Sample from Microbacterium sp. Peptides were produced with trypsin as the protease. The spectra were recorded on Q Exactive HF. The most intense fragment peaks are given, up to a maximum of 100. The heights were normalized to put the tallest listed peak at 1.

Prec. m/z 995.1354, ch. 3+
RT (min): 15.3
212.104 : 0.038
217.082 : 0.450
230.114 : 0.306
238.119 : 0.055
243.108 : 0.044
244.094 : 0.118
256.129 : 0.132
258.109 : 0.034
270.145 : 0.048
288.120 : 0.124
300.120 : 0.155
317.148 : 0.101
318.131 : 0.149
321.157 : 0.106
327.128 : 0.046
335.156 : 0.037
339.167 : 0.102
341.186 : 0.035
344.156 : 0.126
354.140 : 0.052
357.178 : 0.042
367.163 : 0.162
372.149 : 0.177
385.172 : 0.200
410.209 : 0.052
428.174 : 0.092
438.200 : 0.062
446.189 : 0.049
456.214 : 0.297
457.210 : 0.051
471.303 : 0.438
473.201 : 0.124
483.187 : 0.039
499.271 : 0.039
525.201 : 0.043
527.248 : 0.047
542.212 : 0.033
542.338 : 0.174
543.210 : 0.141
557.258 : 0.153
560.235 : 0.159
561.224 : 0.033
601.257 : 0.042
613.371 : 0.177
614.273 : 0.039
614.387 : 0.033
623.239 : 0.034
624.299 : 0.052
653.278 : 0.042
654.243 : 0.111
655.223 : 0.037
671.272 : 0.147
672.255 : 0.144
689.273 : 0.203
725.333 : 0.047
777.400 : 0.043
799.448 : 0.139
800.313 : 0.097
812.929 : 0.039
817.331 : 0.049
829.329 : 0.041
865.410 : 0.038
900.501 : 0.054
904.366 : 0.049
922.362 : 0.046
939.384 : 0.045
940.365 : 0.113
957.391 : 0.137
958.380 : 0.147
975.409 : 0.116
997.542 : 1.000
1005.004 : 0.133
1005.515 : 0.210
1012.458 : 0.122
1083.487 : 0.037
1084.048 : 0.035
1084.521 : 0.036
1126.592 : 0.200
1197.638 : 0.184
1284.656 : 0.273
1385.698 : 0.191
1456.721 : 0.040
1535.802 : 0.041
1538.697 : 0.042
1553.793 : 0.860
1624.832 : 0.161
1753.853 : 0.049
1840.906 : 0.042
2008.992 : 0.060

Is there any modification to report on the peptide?
None to report.

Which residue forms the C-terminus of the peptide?
Residue: lysine (K).

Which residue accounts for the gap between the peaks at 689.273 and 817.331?
A residue mass of 128.059, that of glutamine (Q), matches the observed gap of 128.058.

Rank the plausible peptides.
SETQNEQSAPASEAPATSAEPTGEAAPARK
Est. probability: 0.99

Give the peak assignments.
internal TQ-H2O 212.104 | b2 217.082 | internal TQ 230.114 | internal SAP-H2O 238.119 | internal QN 243.108 | internal NE 244.094 | internal SAP 256.129 | internal EQ 258.109 | internal PAT 270.145 | internal ASE 288.120 | b3-H2O 300.120 | b3 318.131 | internal TQN 344.156 | internal QNE-H2O 354.140 | internal PATS 357.178 | internal QNE 372.149 | internal PASE 385.172 | b4-H2O 428.174 | b4 446.189 | y4 471.303 | internal ETQN 473.201 | y10^2 499.271 | internal PTGEAA 527.248 | b5-H2O 542.212 | y5 542.338 | b5-NH3 543.210 | internal PATSAE 557.258 | b5 560.235 | y6 613.371 | b6-H2O 671.272 | b6-NH3 672.255 | b6 689.273 | y16^2 777.400 | y8 799.448 | b7-NH3 800.313 | y17^2 812.929 | b7 817.331 | y9 900.501 | b8 904.366 | b9-H2O 957.391 | b9-NH3 958.380 | b9 975.409 | y10 997.542 | y21^2 1005.004 | y21^2+i 1005.515 | y23^2 1084.048 | y11 1126.592 | y12 1197.638 | y13 1284.656 | y14 1385.698 | y15 1456.721 | y16-H2O 1535.802 | y16 1553.793 | y17 1624.832 | y18 1753.853 | y19 1840.906 | y21 2008.992